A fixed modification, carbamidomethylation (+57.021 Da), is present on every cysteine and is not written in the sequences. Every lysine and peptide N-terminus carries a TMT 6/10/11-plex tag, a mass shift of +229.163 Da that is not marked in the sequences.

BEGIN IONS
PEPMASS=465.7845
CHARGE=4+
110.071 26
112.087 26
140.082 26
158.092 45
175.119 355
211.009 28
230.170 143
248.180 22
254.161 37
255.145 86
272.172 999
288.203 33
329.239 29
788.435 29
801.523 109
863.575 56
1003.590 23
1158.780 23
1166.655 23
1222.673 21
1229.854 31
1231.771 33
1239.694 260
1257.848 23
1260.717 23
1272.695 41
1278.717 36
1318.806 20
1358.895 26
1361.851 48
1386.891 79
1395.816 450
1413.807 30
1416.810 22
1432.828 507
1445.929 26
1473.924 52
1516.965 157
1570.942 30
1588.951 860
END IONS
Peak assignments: y1 = 175.12 | y2 = 272.17 | b1 = 329.24 | b3 = 801.52 | b4 = 1158.78 | b5 = 1257.85 | b6 = 1386.89 | b7 = 1473.92 | b8 = 1588.95 | y1-NH3 = 158.09 | y2-H2O = 254.16 | y2-NH3 = 255.15 | b8-H2O = 1570.94 | a5 = 1229.85 | a6 = 1358.90 | a7 = 1445.93 | imm(R-NH3) = 112.09 | whole tag = 230.17
Best hit: VKDKVESDPR [0.99]
Mods: only the fixed ones
Theoretical neutral mass: 1859.1085 Da
Explained intensity: 61%
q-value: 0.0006
Precursor neutral mass: 1859.109 Da

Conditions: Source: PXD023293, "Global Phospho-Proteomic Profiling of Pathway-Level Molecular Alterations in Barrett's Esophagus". Organism of origin: Homo sapiens. The sample: material: esophageal biopsy; multiplexed: Barrett's esophagus, paired adjacent normal and non-Barrett's control biopsies. Protein cleavage by trypsin. The instrument in this experiment was Q Exactive HF-X. The software merged each recognised isotope cluster into one peak at charge 1.